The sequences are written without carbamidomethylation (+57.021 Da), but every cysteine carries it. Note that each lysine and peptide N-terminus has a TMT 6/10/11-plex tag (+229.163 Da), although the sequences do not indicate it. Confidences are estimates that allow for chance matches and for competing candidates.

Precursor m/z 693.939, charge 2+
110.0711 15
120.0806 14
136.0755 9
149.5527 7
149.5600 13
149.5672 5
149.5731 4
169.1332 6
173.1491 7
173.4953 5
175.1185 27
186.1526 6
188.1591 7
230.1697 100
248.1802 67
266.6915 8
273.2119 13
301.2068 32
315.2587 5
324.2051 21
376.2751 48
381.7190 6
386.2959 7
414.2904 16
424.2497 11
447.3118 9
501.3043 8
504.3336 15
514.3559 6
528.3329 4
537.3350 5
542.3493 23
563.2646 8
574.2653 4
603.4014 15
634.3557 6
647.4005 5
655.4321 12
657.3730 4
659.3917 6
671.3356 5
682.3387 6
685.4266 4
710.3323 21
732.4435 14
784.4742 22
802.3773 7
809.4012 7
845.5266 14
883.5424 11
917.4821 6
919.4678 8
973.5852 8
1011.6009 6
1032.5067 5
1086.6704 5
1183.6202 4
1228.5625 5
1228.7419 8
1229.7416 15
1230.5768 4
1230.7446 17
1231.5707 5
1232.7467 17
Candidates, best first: {"ALQLEVQK": "99%"}
Modified residues: only the fixed ones
Monoisotopic mass: 1385.8648 Da
Share of listed intensity explained: 46%
Bond coverage: 7 of 7
Order not shown by the fragments: none
Fragment assignments: 230.1697 = cleaved tag; 376.2751 = y1; 301.2068 = b1; 542.3493 = b3; 784.4742 = b5; 414.2904 = b2; 504.3336 = y2; 603.4014 = y3; 732.4435 = y4; 845.5266 = y5; 273.2119 = a1; 655.4321 = b4; 883.5424 = b6; 973.5852 = y6; 386.2959 = a2; 514.3559 = a3; 1011.6009 = b7; 1086.6704 = y7; 685.4266 = prec-NH3(2+)

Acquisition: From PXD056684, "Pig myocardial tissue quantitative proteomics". Sample species: Sus scrofa domesticus. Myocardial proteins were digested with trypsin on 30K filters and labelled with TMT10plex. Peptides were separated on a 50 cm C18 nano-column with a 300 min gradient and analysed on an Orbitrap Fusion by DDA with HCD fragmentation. The sample: strain: Large White; material: myocardial tissue. Cleaved with trypsin. Spectra from Orbitrap Fusion, fragmentation method HCD.